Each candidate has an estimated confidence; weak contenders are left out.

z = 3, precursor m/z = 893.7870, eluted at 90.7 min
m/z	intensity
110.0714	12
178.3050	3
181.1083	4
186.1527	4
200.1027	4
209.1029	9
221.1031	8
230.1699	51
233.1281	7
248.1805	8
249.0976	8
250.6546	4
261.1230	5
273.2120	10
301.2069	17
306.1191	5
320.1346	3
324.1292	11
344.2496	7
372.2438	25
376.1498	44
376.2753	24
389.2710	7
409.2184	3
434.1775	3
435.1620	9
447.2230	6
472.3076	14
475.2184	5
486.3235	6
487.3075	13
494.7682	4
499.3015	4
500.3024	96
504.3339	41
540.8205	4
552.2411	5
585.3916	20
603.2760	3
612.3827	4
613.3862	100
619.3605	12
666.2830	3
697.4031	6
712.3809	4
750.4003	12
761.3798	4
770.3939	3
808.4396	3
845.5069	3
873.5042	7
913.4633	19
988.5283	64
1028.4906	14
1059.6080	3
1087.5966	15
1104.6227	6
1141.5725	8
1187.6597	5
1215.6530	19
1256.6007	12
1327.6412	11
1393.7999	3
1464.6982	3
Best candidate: [TMT6plex]-AAQLPYDVQHADIDYMDQK[TMT6plex]
Posterior probability: 99%
Other candidates: none found
Modified residues: a TMT 6/10/11-plex tag on the N-terminus and a TMT 6/10/11-plex tag on K19
Mass error: -0.9 ppm
Intensity explained: 86%
Backbone bonds with an ion: 17 of 18
Protein match: Sucrase-isomaltase, intestinal (Mgam, A0A571BF69)
Location: 376-394
Organism: Mus musculus
Annotated peaks:
110.0714	12	immonium H
178.3050	3	unassigned
181.1083	4	internal HA-CO
186.1527	4	unassigned
200.1027	4	internal AQ
209.1029	9	internal HA
221.1031	8	unassigned
230.1699	51	tag ion
233.1281	7	internal PY-CO
248.1805	8	unassigned
249.0976	8	unassigned
250.6546	4	unassigned
261.1230	5	internal PY
273.2120	10	a1
301.2069	17	b1
306.1191	5	unassigned
320.1346	3	unassigned
324.1292	11	internal HAD
344.2496	7	a2
372.2438	25	b2
376.1498	44	internal PYD
376.2753	24	y1
389.2710	7	unassigned
409.2184	3	unassigned
434.1775	3	unassigned
435.1620	9	unassigned
447.2230	6	unassigned
472.3076	14	a3
475.2184	5	internal PYDV
486.3235	6	y2-H2O
487.3075	13	y2-NH3
494.7682	4	unassigned
499.3015	4	unassigned
500.3024	96	b3
504.3339	41	y2
540.8205	4	unassigned
552.2411	5	unassigned
585.3916	20	a4
603.2760	3	internal PYDVQ
612.3827	4	unassigned
613.3862	100	b4
619.3605	12	y3
666.2830	3	unassigned
697.4031	6	unassigned
712.3809	4	b11++
750.4003	12	y4
761.3798	4	b12-NH3++
770.3939	3	unassigned
808.4396	3	unassigned
845.5069	3	a6
873.5042	7	b6
913.4633	19	y5
988.5283	64	b7
1028.4906	14	y6
1059.6080	3	a8
1087.5966	15	b8
1104.6227	6	unassigned
1141.5725	8	y7
1187.6597	5	a9
1215.6530	19	b9
1256.6007	12	y8
1327.6412	11	y9
1393.7999	3	unassigned
1464.6982	3	y10

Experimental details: Material from Mus musculus was analysed. The sample: material: jejunal tissue. Digestion was done with trypsin. The measurements used Orbitrap Fusion Lumos as the mass spectrometer and HCD for fragmentation.